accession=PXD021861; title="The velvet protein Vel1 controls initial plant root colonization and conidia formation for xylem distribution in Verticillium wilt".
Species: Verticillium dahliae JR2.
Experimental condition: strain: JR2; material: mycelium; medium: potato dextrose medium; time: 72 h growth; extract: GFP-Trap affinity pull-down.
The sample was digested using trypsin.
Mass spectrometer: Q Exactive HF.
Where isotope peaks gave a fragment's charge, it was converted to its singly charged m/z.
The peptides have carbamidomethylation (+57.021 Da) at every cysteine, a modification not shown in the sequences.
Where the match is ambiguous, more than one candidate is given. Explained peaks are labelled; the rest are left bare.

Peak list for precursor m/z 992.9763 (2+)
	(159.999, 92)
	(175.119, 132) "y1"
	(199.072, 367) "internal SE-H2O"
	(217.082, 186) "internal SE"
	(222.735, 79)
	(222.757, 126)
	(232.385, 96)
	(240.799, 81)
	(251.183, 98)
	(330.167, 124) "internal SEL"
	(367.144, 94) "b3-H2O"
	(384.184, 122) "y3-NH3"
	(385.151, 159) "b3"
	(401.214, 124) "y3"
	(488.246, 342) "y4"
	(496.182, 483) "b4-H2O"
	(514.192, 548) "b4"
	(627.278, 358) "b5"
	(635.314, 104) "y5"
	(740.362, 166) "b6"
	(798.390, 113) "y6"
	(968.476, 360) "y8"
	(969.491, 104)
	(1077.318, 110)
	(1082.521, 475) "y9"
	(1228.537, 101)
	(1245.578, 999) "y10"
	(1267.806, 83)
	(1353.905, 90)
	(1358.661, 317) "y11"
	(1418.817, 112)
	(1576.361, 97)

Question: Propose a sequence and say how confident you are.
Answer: (pyro)-QWSELLYNGLYFSPER 99%

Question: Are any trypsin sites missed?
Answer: None.

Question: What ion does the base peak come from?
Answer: m/z 1245.578 is labelled y10, which refers to the last 10 residues (YNGLYFSPER), charge 1+.

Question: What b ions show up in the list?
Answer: b3, b4, b5 and b6.